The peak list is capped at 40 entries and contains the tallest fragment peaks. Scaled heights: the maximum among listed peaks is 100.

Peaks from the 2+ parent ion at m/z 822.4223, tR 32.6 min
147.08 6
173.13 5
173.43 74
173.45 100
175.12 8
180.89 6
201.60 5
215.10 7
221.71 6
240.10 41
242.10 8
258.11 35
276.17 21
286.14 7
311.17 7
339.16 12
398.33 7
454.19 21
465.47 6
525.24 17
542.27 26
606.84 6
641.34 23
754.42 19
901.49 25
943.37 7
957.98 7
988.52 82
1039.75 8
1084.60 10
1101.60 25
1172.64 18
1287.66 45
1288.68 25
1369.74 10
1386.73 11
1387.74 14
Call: EQVDALSFIVHETR
P(correct): 0.99
Modified residues: none | Calculated mass: 1642.8315 Da | Explained intensity: 59% | Cleavages seen: 11 of 13 | Measured neutral mass: 1642.830 Da
Matched peaks: y8 = 988.52; y11 = 1287.66; b2-H2O = 240.10; b2 = 258.11; y4 = 542.27; y9 = 1101.60; y7 = 901.49; y5 = 641.34; y2 = 276.17; b4-H2O = 454.19; y6 = 754.42; y10 = 1172.64; b5-H2O = 525.24; y12 isotope = 1387.74; b3-H2O = 339.16; y12 = 1386.73; y1 = 175.12; VD internal = 215.10

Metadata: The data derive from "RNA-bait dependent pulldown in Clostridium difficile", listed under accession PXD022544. Organism(s): Clostridioides difficile 630. Recorded for this sample: strain: 630; material: cell lysate; extract: RNA-bait pull-down eluate (streptavidin beads). Peptides were produced with trypsin as the protease. Tandem mass spectra were obtained on Orbitrap Fusion by means of HCD fragmentation.